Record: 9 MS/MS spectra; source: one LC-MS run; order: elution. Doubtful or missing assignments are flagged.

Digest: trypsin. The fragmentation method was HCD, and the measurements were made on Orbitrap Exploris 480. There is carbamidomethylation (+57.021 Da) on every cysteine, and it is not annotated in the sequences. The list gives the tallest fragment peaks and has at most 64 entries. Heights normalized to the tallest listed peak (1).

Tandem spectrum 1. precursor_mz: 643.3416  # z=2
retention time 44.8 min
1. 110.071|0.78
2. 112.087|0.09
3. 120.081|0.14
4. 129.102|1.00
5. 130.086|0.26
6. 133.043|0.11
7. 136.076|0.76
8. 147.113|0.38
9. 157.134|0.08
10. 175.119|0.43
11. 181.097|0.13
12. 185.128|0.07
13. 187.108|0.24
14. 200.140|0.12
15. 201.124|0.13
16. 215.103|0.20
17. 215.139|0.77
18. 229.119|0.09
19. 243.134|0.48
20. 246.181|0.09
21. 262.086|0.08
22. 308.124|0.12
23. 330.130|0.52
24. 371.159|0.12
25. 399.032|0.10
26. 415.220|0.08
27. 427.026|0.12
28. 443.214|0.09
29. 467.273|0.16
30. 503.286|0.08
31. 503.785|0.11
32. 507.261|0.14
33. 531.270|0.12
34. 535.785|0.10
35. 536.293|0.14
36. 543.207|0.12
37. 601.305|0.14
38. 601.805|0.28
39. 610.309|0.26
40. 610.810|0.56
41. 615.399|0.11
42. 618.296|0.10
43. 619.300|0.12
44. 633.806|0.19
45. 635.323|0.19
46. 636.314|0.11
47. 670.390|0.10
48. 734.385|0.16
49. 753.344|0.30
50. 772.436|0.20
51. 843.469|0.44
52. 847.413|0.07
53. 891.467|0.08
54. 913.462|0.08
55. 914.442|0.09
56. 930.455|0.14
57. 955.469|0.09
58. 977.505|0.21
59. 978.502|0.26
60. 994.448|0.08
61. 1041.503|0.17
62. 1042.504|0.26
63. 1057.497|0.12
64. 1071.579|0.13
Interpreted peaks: 175.119: y_1 +R, 772.436: y_7, 843.469: y_8 +A, 1071.579: y_10 +DI, 536.293: y_10 2+, 215.103: b_2 +DV, 330.130: b_3 +D, 443.214: b_4 +I, 187.108: a_2, 415.220: a_4, 112.087: immonium R-NH3
Proposed peptide: DVDIAKPGESVR (prob. 70%); something else (prob. 30%)

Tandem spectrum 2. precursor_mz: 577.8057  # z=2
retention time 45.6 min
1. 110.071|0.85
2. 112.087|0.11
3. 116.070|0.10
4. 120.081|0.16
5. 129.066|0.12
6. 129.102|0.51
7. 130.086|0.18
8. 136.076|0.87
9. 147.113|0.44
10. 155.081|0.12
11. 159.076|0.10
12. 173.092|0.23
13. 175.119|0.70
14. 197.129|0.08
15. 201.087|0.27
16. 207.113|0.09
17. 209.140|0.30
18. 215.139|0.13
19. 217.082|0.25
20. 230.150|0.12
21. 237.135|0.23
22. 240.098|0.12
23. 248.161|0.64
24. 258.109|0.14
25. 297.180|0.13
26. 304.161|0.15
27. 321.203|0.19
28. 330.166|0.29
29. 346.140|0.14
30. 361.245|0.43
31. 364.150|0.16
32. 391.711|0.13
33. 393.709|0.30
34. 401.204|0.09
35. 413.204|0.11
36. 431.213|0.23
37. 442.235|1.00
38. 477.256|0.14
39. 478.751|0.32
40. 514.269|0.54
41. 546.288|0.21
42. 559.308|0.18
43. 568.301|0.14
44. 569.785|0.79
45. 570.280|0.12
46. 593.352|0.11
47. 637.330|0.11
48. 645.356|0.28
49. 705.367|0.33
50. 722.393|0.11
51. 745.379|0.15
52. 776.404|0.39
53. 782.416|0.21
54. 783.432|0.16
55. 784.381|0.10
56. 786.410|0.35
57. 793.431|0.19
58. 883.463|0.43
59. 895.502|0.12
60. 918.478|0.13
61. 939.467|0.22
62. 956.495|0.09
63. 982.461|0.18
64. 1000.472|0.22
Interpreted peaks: 147.113: y_1 +K, 918.478: y_8, 237.135: b_2 +HV, 637.330: b_6, 129.102: y_1-H2O, 130.086: y_1-NH3, 401.204: y_3-H2O, 330.166: y_6-NH3 2+, 209.140: a_2, 110.071: immonium H
Proposed peptide: HVEISAVEE(me)K (prob. 20%); HVEISAVE(me)EK (prob. 15%); something else (prob. 65%)

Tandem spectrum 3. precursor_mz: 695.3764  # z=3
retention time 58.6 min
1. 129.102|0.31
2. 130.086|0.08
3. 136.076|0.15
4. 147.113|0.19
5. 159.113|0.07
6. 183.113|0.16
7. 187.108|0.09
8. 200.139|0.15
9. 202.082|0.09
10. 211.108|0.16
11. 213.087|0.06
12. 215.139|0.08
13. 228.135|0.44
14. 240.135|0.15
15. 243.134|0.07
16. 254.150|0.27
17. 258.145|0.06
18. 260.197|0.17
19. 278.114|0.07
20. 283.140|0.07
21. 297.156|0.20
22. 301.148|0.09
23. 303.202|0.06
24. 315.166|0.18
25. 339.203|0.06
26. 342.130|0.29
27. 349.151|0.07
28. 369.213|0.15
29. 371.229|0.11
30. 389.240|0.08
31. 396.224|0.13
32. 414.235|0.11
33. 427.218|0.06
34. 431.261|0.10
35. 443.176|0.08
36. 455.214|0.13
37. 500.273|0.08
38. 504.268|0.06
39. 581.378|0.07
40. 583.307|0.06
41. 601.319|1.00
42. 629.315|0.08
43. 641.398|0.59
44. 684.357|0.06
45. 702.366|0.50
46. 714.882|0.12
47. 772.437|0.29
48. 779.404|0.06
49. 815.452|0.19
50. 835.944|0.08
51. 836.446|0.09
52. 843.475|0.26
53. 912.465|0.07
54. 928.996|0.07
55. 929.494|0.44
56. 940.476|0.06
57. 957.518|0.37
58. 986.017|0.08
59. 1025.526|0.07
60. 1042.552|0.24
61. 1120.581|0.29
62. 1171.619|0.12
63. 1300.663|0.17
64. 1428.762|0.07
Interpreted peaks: 147.113: y_1 +K, 260.197: y_2 +I, 389.240: y_3 +E, 504.268: y_4 +D, 601.319: y_5 +P, 702.366: y_6 +T, 815.452: y_7 +L, 929.494: y_8 +N, 1171.619: y_10 +EI, 1300.663: y_11 +E, 1428.762: y_12 +K, 714.882: y_12 2+, 779.404: y_13 2+ +E, 835.944: y_14 2+ +I, 928.996: y_16 2+ +SV, 986.017: y_17 2+ +N, 228.135: b_2 +IN, 315.166: b_3 +S, 414.235: b_4 +V, 129.102: y_1-H2O, 130.086: y_1-NH3, 371.229: y_3-H2O, 583.307: y_5-H2O, 684.357: y_6-H2O, 912.465: y_8-NH3, 211.108: b_2-NH3, 297.156: b_3-H2O, 396.224: b_4-H2O, 200.139: a_2, 159.113: internal SV-CO, 187.108: internal SV, 202.082: internal NS, 213.087: internal PD, 215.139: internal LT, 240.135: internal EK-H2O, 243.134: internal IE, 258.145: internal EK, 283.140: internal NSV-H2O, 301.148: internal NSV, 342.130: internal PDE, 427.218: internal LTPD, 443.176: internal TPDE, 455.214: internal PDEI, 500.273: internal IEKE, 836.446: y_14 2+ isotope
Proposed peptide: INSVIEKEEINLTPDEIK (prob. 99%)

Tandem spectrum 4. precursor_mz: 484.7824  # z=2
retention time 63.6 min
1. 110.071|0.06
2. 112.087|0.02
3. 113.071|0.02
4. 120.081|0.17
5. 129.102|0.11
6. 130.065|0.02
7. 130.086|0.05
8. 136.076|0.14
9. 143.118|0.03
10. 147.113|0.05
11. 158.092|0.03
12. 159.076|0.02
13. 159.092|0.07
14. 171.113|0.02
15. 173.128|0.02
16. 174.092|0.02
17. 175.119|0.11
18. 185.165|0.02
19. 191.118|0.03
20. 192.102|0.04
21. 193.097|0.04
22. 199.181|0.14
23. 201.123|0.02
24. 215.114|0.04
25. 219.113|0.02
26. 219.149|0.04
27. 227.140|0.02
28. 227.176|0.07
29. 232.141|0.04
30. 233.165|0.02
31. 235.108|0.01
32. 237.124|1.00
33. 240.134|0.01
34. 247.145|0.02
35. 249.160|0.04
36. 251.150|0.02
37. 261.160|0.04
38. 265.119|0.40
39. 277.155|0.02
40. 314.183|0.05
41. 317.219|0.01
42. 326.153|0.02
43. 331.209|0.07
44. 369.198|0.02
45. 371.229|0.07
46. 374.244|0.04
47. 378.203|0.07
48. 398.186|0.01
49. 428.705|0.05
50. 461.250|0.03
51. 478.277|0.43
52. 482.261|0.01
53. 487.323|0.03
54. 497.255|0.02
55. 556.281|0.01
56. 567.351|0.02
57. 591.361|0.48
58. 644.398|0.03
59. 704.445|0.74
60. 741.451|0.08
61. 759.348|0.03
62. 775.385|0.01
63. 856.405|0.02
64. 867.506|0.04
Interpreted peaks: 175.119: y_1 +R, 232.141: y_2 +G, 331.209: y_3 +V, 478.277: y_4 +F, 591.361: y_5 +I, 704.445: y_6 +L, 867.506: y_7 +Y, 265.119: b_2 +TY, 378.203: b_3 +L, 158.092: y_1-NH3, 215.114: y_2-NH3, 314.183: y_3-NH3, 461.250: y_4-NH3, 237.124: a_2, 199.181: internal LI-CO, 219.149: internal FV-CO, 227.176: internal LI, 233.165: internal IF-CO, 247.145: internal FV, 249.160: internal YL-CO, 261.160: internal IF, 277.155: internal YL, 374.244: internal LIF, 112.087: immonium R-NH3, 120.081: immonium F, 136.076: immonium Y
Proposed peptide: TYLIFVGR (prob. 99%)

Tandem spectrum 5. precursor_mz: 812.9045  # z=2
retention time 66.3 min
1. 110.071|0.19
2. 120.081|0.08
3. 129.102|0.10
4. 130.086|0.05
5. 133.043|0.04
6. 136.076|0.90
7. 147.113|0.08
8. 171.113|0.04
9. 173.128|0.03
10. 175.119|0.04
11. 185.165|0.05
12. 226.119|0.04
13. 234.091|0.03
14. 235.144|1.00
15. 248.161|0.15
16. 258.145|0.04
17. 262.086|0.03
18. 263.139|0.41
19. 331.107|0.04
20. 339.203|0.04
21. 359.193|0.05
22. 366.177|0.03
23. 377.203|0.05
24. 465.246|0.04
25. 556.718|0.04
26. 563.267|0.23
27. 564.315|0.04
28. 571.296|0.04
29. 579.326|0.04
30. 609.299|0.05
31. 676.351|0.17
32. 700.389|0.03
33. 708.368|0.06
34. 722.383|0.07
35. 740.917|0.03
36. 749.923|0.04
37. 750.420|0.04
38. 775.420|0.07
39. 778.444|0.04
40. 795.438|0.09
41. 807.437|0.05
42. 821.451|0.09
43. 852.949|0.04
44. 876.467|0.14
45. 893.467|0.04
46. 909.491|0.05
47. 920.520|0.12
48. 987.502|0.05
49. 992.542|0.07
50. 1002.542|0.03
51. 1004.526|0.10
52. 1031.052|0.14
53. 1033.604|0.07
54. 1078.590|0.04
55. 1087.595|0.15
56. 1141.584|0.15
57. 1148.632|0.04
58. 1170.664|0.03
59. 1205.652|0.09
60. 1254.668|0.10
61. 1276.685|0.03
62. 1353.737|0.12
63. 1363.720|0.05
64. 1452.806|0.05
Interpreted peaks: 175.119: y_1 +R, 778.444: y_6, 893.467: y_7 +D, 992.542: y_8 +V, 1148.632: y_10 +GV, 1205.652: y_11 +G, 1276.685: y_12 +A, 1363.720: y_13 +S, 262.086: b_2 +CT, 331.107: b_3-H2O, 133.043: a_1, 234.091: a_2, 136.076: immonium Y
Proposed peptide: CTSAGGVVDDLLVYR (prob. 90%)

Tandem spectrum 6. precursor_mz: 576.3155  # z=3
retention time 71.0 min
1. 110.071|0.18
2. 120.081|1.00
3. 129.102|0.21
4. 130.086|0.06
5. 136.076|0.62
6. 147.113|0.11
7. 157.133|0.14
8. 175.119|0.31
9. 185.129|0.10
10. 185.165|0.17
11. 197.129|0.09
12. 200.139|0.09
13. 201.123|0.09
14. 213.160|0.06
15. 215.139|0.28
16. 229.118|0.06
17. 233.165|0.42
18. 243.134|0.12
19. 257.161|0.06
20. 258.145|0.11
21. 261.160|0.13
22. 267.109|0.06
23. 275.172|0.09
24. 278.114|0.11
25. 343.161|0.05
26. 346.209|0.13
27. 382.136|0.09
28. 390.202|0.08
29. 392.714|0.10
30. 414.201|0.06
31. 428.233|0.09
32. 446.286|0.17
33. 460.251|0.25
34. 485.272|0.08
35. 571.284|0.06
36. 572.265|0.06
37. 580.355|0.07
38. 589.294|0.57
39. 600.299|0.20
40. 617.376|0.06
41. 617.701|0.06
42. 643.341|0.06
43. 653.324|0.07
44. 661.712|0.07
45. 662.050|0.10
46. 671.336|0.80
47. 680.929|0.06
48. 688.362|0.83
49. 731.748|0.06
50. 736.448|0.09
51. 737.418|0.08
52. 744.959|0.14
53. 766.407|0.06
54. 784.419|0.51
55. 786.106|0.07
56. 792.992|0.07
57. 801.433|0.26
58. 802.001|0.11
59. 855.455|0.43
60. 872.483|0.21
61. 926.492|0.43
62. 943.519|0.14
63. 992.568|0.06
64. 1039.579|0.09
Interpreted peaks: 147.113: y_1 +K, 275.172: y_2 +Q, 346.209: y_3 +A, 460.251: y_4 +N, 589.294: y_5 +E, 688.362: y_6 +V, 872.483: y_8 +AL, 943.519: y_9 +A, 200.139: b_2 +KA, 485.272: b_5 +DGL, 600.299: b_6 +D, 671.336: b_7 +A, 784.419: b_8 +L, 392.714: b_8 2+, 855.455: b_9 +A, 428.233: b_9 2+, 926.492: b_10 +A, 1039.579: b_11 +L, 129.102: y_1-H2O, 130.086: y_1-NH3, 257.161: y_2-H2O, 258.145: y_2-NH3, 571.284: y_5-H2O, 572.265: y_5-NH3, 653.324: b_7-H2O, 766.407: b_8-H2O, 643.341: a_7, 157.133: internal AL-CO, 185.129: internal AL, 185.165: internal LV-CO, 201.123: internal LD-CO, 213.160: internal LV, 229.118: internal LD, 343.161: internal VEN, 414.201: internal VENA
Proposed peptide: KADGLDALAALVENAQK (prob. 99%)

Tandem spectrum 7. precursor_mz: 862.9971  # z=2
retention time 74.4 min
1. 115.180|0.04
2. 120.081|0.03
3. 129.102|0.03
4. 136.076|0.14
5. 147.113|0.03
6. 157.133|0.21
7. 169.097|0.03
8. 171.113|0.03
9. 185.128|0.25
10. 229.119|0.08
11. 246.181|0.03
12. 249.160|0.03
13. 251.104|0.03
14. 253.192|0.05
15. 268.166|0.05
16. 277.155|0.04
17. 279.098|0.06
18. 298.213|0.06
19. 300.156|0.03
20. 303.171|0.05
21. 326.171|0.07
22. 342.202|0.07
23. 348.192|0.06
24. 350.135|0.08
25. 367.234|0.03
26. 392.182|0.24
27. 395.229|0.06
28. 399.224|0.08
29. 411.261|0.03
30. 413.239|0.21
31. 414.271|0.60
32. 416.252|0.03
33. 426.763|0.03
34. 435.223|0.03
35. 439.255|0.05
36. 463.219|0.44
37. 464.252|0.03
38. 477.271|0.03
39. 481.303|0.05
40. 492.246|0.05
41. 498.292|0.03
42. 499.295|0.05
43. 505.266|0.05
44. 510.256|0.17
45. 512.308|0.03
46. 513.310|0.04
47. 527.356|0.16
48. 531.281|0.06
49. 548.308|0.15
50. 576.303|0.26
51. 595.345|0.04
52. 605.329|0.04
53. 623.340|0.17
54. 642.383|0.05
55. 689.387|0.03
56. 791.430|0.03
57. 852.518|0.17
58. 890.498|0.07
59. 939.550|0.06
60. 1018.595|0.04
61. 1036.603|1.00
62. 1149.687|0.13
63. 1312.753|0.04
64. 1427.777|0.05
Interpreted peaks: 147.113: y_1 +K, 246.181: y_2 +V, 414.271: y_4 +PA, 527.356: y_5 +I, 642.383: y_6 +D, 852.518: y_8 +PL, 426.763: y_8 2+, 939.550: y_9 +S, 1036.603: y_10 +P, 1149.687: y_11 +L, 1312.753: y_12 +Y, 1427.777: y_13 +D, 185.128: b_2 +AI, 298.213: b_3 +I, 413.239: b_4 +D, 576.303: b_5 +Y, 689.387: b_6 +L, 129.102: y_1-H2O, 1018.595: y_10-H2O, 395.229: b_4-H2O, 157.133: a_2, 548.308: a_5, 169.097: internal PA, 171.113: internal AV, 229.119: internal ID, 249.160: internal YL-CO, 251.104: internal DY-CO, 268.166: internal PAV, 277.155: internal YL, 279.098: internal DY, 326.171: internal PLD, 342.202: internal IID, 392.182: internal IDY, 439.255: internal PLDI, 505.266: internal IIDY, 510.256: internal PSPLD, 623.340: internal PSPLDI, 136.076: immonium Y
Proposed peptide: AIIDYLPSPLDIPAVK (prob. 99%)

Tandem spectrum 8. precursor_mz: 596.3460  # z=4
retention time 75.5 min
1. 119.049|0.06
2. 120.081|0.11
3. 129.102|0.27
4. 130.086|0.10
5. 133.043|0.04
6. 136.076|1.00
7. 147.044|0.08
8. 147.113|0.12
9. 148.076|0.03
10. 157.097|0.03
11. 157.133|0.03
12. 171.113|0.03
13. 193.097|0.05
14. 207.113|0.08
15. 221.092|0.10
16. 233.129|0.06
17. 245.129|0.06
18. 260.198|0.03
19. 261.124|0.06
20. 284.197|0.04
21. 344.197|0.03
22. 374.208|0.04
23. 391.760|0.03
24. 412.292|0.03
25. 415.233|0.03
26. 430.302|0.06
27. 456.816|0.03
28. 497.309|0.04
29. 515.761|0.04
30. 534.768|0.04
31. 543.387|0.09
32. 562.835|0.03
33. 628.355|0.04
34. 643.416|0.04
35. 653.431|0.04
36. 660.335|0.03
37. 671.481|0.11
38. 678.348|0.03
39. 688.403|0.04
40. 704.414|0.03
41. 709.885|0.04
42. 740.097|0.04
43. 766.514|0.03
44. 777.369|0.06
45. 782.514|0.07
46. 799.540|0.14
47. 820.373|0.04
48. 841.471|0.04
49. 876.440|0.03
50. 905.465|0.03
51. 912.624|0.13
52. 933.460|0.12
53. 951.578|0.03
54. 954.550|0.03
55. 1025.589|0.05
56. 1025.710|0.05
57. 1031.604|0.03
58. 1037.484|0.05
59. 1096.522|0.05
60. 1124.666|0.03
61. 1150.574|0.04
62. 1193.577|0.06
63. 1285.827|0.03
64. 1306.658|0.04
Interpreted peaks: 147.113: y_1 +K, 260.198: y_2 +L, 430.302: y_4 +GL, 543.387: y_5 +L, 671.481: y_6 +K, 799.540: y_7 +Q, 912.624: y_8 +I, 456.816: y_8 2+, 1025.710: y_9 +L, 1285.827: y_11 +PY, 643.416: y_11 2+, 951.578: y_16 2+, 1031.604: y_17 2+ +C, 740.097: y_19 3+ +GV, 221.092: b_2 +YG, 1096.522: b_9, 1193.577: b_10 +P, 129.102: y_1-H2O, 130.086: y_1-NH3, 412.292: y_4-H2O, 782.514: y_7-NH3, 391.760: y_7-NH3 2+, 193.097: a_2, 157.097: internal GV, 171.113: internal LG, 233.129: internal PY-CO, 261.124: internal PY, 284.197: internal LGL, 374.208: internal LPY, 120.081: immonium F, 133.043: immonium C(cam), 136.076: immonium Y
Proposed peptide: YGVCFERALPYLIQKLGLLK picked at isotope +1 (prob. 90%)

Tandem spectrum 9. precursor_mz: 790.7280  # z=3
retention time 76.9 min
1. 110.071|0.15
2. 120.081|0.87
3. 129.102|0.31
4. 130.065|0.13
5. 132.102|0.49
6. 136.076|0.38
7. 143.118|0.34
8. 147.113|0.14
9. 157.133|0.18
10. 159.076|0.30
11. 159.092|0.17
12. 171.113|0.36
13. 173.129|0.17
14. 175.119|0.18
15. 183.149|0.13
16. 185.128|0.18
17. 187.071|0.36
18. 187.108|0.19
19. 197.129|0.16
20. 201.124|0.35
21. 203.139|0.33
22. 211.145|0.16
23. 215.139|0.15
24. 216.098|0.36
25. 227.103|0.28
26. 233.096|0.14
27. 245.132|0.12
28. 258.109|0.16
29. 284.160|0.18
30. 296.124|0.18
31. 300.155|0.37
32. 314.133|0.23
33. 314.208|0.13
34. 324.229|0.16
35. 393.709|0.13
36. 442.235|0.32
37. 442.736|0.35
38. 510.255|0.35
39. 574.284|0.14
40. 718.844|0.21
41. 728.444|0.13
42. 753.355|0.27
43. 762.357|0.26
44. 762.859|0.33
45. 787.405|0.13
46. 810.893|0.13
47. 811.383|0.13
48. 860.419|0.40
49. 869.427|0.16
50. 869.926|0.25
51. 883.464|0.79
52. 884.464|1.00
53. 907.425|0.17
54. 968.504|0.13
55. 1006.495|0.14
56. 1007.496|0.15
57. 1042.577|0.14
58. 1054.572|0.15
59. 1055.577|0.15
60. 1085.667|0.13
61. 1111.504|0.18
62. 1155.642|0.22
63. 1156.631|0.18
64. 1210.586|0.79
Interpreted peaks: 132.102: y_1 +L, 203.139: y_2 +A, 171.113: b_2 +VA, 300.155: b_3 +E, 907.425: b_9, 1006.495: b_10 +V, 1210.586: b_12 +GF, 718.844: b_14 2+ +PE, 762.357: b_15 2+ +S, 869.427: b_17 2+ +IT, 185.128: y_2-H2O, 860.419: b_17-H2O 2+, 143.118: a_2, 258.109: internal ADA, 296.124: internal PES-H2O, 314.133: internal PES, 110.071: immonium H, 120.081: immonium F, 762.859: b_15 2+ isotope, 869.926: b_17 2+ isotope, 1007.496: b_10 isotope
Proposed peptide: VAENDLAGHVGFPESITMIADAL (prob. 90%)